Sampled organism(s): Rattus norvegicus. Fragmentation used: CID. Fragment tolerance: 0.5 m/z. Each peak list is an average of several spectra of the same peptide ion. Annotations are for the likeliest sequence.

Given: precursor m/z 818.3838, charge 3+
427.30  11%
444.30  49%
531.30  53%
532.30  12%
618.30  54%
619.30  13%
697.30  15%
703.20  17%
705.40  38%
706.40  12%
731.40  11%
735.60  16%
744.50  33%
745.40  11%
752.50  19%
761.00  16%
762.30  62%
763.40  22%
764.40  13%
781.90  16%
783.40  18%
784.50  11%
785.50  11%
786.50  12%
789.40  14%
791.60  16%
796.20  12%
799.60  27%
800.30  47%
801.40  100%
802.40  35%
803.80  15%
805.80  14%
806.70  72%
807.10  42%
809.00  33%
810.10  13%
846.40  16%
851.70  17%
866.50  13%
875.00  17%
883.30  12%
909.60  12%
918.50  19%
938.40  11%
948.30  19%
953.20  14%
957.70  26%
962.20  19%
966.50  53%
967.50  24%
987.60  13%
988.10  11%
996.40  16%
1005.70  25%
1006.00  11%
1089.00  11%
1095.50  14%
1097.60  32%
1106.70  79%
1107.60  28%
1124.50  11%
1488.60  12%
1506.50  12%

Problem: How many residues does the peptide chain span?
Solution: 23 residues.

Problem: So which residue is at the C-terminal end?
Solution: R, arginine.

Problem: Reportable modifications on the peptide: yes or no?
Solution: No, none to report.

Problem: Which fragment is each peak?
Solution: {"y4": 444.30, "y5": 531.30, "y6": 618.30, "y7": 705.40, "y8": 762.30, "y10": 966.50, "y11": 1095.50, "y16(2+)": 851.70, "y18(2+)": 957.70, "y21(2+)": 1106.70, "b7": 752.50, "b8": 938.40, "b10": 1124.50, "b13(2+)": 744.50, "b15(2+)": 846.40, "b16(2+)": 875.00, "b17(2+)": 918.50, "b18(2+)": 962.20, "y4-17": 427.30, "y9-18": 801.40, "b13-18(2+)": 735.60, "b14-18(2+)": 809.00, "b18-18(2+)": 953.20, "b19(2+) or y19-18(2+)": 1005.70, "y5 M+1": 532.30, "y6 M+1": 619.30, "y7 M+1": 706.40, "y8 M+1": 763.40, "y9-18 M+1": 802.40, "y10 M+1": 967.50}

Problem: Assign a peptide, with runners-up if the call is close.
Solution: LKPSNPDWGEFSEFGGSSSPATR (99%)

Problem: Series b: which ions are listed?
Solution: b7, b8, b10, b13, b15, b16, b17 and b18.

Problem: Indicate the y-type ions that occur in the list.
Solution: y4, y5, y6, y7, y8, y10, y11, y16, y18 and y21.